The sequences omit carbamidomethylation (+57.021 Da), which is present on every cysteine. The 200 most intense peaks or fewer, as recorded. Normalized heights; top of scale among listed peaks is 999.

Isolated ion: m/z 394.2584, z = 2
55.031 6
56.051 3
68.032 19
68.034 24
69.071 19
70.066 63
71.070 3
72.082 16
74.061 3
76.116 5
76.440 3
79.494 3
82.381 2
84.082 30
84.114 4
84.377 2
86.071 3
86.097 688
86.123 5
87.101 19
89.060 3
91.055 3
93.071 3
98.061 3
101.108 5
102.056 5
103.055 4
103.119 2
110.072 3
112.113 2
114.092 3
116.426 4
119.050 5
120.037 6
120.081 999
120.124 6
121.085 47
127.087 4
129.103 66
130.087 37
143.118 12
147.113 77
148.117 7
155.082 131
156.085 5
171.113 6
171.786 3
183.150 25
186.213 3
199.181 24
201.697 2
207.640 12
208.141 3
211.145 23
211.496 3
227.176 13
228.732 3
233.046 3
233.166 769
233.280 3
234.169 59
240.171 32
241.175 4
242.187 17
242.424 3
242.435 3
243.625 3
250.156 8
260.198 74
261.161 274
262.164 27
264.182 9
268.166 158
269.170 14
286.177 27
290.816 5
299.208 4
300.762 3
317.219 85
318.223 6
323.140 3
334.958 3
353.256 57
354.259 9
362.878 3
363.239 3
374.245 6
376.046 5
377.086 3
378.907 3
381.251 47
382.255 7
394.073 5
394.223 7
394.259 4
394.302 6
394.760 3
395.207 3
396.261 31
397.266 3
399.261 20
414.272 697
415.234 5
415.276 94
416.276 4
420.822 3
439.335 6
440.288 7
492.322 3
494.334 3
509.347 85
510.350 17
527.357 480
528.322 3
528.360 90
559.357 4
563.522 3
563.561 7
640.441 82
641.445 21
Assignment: FIIPGLK
Probability correct: 99%
Elemental formula: C40H66N8O8
Mass error: +2.4 ppm
Explained intensity: 91%
Bond coverage: 6 of 6
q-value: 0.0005
Protein match: Apolipoprotein B-100 (APOB, P04114)
Residues: 3730-3736
Species: Homo sapiens
Fragment matches: imm F (120.081) | a2+ (233.166) | y4+ (414.272) | imm L/I (86.097) | y5+ (527.357) | b2+ (261.161) | int. IPG (268.166) | int. PG (155.082) | y4+ 13C (415.276) | y5+ 13C (528.360) | y3+ (317.219) | y6+ (640.441) | y1+ (147.113) | y2+ (260.198) | y1-H2O+ (129.103) | imm P (70.066) | a2+ 13C (234.169) | imm F 13C (121.085) | int. IIPG (381.251) | y1-NH3+ (130.087) | y4-H2O+ (396.261) | imm K-NH3 (84.082) | b2+ 13C (262.164) | int. IP-CO (183.150) | int. II-CO (199.181) | int. IP (211.145) | y6+ 13C (641.445) | imm L/I 13C (87.101) | y2-H2O+ (242.187) | int. IPG 13C (269.170) | int. II (227.176) | int. GL-CO (143.118) | y4++ (207.640) | y5++ (264.182) | int. IIPG 13C (382.255) | y1+ 13C (148.117) | y3+ 13C (318.223) | b3+ (374.245) | int. GL (171.113) | int. PG 13C (156.085) | imm K (101.108) | precursor++ (394.259) | int. PG-CO (127.087) | y3-H2O+ (299.208) | y4+ 13C2 (416.276) | imm P 13C (71.070) | b5+ (528.322) | y4++ 13C (208.141) | y4-H2O+ 13C (397.266) | precursor++ 13C (394.760)

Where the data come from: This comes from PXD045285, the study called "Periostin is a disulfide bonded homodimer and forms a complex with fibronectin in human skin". organism=Homo sapiens. The sample: material: skin; fraction: upper gel band. The protein sample was treated with trypsin for digestion. Precursors were fragmented using HCD; instrument: Orbitrap Eclipse.